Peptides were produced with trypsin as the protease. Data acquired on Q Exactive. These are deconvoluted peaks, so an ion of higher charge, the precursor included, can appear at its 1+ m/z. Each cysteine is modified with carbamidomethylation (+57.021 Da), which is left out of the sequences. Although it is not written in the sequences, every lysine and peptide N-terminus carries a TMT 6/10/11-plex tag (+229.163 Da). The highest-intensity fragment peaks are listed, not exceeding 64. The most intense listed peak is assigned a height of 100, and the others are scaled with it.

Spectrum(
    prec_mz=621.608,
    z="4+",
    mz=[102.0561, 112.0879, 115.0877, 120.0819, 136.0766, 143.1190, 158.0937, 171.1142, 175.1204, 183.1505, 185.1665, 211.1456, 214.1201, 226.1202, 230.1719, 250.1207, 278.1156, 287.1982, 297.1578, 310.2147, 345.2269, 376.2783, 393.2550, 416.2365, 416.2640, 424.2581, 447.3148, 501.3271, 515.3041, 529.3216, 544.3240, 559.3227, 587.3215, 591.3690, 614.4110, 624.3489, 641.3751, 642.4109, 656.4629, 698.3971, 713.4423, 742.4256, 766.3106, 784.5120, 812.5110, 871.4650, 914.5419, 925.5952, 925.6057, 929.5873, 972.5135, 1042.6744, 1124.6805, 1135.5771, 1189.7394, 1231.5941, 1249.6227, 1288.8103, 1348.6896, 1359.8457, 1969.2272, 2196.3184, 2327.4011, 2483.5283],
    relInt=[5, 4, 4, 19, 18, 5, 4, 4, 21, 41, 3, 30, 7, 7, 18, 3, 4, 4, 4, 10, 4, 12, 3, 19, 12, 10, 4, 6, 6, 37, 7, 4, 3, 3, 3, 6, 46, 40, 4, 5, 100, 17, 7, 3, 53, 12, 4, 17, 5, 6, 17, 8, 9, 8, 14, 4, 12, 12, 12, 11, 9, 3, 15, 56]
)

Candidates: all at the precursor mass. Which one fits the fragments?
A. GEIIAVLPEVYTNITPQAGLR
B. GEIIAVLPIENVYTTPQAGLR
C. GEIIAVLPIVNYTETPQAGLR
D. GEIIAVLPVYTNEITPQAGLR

C; GEIIAVLPIVNYTETPQAGLR.

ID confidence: 99%
Peak assignments: 102.0561 (immonium E) | 112.0879 (immonium R-NH3) | 136.0766 (immonium Y) | 143.1190 (int AV-CO) | 158.0937 (y_1-NH3) | 171.1142 (int AV) | 175.1204 (y_1) | 183.1505 (int LP-CO) | 211.1456 (int LP) | 214.1201 (int VN) | 226.1202 (int PQ) | 230.1719 (cleaved tag) | 250.1207 (int NY-CO) | 278.1156 (int NY) | 297.1578 (int PQA) | 310.2147 (int VLP) | 345.2269 (y_3) | 416.2365 (b_2) | 416.2640 (y_4) | 424.2581 (int PIVN) | 501.3271 (a_3) | 529.3216 (b_3) | 544.3240 (y_5) | 587.3215 (int PIVNY) | 614.4110 (a_4) | 624.3489 (y_6-NH3) | 641.3751 (y_6) | 642.4109 (b_4) | 713.4423 (b_5) | 742.4256 (y_7) | 784.5120 (a_6) | 812.5110 (b_6) | 871.4650 (y_8) | 925.5952 (b_7) | 972.5135 (y_9) | 1135.5771 (y_10) | 1249.6227 (y_11) | 1348.6896 (y_12)